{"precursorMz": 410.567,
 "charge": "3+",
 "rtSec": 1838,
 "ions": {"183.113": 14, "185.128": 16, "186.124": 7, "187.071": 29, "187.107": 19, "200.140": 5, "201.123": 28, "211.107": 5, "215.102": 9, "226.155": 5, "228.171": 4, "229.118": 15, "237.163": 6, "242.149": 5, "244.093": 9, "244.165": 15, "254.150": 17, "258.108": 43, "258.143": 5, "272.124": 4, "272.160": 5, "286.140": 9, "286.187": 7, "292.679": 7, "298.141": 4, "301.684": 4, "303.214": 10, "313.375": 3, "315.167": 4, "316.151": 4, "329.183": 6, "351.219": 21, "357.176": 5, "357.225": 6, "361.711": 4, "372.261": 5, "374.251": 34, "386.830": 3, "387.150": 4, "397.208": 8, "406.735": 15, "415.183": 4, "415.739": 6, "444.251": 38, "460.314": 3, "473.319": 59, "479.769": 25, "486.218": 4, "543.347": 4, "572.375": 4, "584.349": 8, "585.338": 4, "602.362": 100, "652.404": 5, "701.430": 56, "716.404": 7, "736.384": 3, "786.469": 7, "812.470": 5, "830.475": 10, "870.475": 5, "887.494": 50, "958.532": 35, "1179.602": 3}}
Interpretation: ASLAGEVEVAKR
Assignment confidence: 99%
Close rivals: -
Modifications: none | Calculated monoisotopic mass: 1228.6776 Da | Protein match: Transporter (CT1745, Q8KBP0) | Position in protein: 193-204 | Observed mass: 1228.679 Da | Order taken from the database: A1-L3, K11-R12
Peak identities:
y(2) +KR 303.214
y(3) +A 374.251
y(4) +V 473.319
y(4)++ 237.163
y(5) +E 602.362
y(5)++ 301.684
y(6) +V 701.430
y(6)++ 351.219
y(7) +E 830.475
y(7)++ 415.739
y(8) +G 887.494
y(8)++ 444.251
y(9) +A 958.532
y(9)++ 479.769
b(3) +ASL 272.160
y(2)-NH3 286.187
y(3)-NH3 357.225
y(5)-H2O 584.349
y(5)-NH3 585.338
y(5)-H2O++ 292.679
y(7)-H2O 812.470
y(7)-H2O++ 406.735
y(8)-NH3 870.475
b(3)-H2O 254.150
a(3) 244.165
int. SL-H2O 183.113
int. LA 185.128
int. GE 187.071
int. AK 200.140
int. SL 201.123
int. EV-H2O 211.107
int. EV 229.118
int. LAG 242.149
int. AGE 258.108
int. GEV 286.140
int. SLAG 329.183
int. AGEV 357.176
int. GEVE 415.183

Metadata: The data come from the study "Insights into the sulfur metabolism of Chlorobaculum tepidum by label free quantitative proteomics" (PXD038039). Derived from Chlorobaculum tepidum TLS. Sample details: material: extracellular sulfur globules; time: 20 hours post incubation. The proteins underwent trypsin digestion. The fragmentation method was HCD.